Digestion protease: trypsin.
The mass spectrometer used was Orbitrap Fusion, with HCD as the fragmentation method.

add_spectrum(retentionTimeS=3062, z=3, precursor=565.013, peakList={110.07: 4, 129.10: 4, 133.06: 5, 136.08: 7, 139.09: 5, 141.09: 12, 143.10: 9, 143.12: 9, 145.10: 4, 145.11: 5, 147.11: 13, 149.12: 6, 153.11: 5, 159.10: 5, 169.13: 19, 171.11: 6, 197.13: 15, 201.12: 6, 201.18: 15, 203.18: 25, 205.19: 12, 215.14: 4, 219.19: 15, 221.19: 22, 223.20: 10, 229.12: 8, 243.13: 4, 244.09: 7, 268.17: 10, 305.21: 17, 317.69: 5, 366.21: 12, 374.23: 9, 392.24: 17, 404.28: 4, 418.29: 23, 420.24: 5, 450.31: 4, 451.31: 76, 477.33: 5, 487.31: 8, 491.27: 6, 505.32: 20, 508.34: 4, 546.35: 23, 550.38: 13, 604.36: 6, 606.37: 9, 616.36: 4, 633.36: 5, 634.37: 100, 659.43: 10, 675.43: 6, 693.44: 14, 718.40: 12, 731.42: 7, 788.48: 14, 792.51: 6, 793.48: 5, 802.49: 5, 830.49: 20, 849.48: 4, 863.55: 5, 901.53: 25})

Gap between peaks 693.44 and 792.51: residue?
Spacing 99.07 -> valine (V), residue mass 99.07.

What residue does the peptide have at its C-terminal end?
Lysine, written K.

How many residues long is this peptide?
It contains 10 residues.

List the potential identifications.
* (+304.21)-SLEPVAVELK(+304.21), almost certain, 99%

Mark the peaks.
* 143.12 = internal VA-CO
* 169.13 = internal PV-CO
* 171.11 = internal VA
* 197.13 = internal PV
* 201.12 = internal VE-CO
* 229.12 = internal VE
* 243.13 = internal LE
* 268.17 = internal PVA
* 392.24 = b1
* 451.31 = y1
* 477.33 = a2
* 487.31 = b2-H2O
* 505.32 = b2
* 606.37 = a3
* 616.36 = b3-H2O
* 634.37 = b3
* 675.43 = y3-H2O
* 693.44 = y3
* 731.42 = b4
* 792.51 = y4
* 802.49 = a5
* 830.49 = b5
* 863.55 = y5
* 901.53 = b6

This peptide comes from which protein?
Phosphoglycerate kinase 1 (PGK1, Q7SIB7), residues 77 to 86; it is shared, with other genes numbering 4.

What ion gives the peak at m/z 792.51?
m/z 792.51 is assigned as y4, that is, the last 4 residues (VELK), charge 1+.

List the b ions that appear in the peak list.
b1, b2, b3, b4, b5 and b6.

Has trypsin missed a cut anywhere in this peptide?
No missed cleavages.